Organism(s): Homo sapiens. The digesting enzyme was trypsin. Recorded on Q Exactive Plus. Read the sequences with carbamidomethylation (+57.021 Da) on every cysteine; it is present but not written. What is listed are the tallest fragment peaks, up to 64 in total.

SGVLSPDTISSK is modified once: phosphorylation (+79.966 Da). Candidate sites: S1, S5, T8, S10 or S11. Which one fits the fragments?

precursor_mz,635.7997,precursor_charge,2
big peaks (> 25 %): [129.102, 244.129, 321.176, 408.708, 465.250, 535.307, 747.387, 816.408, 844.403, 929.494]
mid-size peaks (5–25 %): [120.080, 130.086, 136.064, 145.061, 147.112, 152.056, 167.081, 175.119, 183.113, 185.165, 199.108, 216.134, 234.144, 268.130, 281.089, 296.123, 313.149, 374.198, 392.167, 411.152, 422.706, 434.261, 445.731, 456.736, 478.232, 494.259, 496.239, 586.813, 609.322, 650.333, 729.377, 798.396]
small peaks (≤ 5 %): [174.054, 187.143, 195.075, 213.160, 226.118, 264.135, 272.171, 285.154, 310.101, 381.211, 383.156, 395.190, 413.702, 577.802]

The ion evidence from y5 at 535.307, y6 at 650.333 and y7 at 747.387 matches a modified S5 and not a modification on T8. Placement on S5 fits b2 at 145.061 and b3 at 244.129; placement on S1 does not. Looking at y3 at 321.176, y5 at 535.307 and y7 at 747.387, the match is with S5, not with S10. It is on S5, making the peptide SGVLS(+79.97)PDTISSK.

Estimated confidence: secure
Marked peaks: y1-18 = 129.102, y1-17 = 130.086, b2 = 145.061, y1 = 147.112, internal-VL-28 = 185.165, internal-VL = 213.160, a3 = 216.134, b3-18 = 226.118, y2 = 234.144, b3 = 244.129, internal-LS(+79.97) = 281.089, y3 = 321.176, y7(2+) = 374.198, y8-98(2+) = 408.708, y4 = 434.261, y9-98(2+) = 465.250, y5 = 535.307, parent-98(2+) = 586.813, y6 = 650.333, y7-18 = 729.377, y7 = 747.387, y8-98 = 816.408, y9-98 = 929.494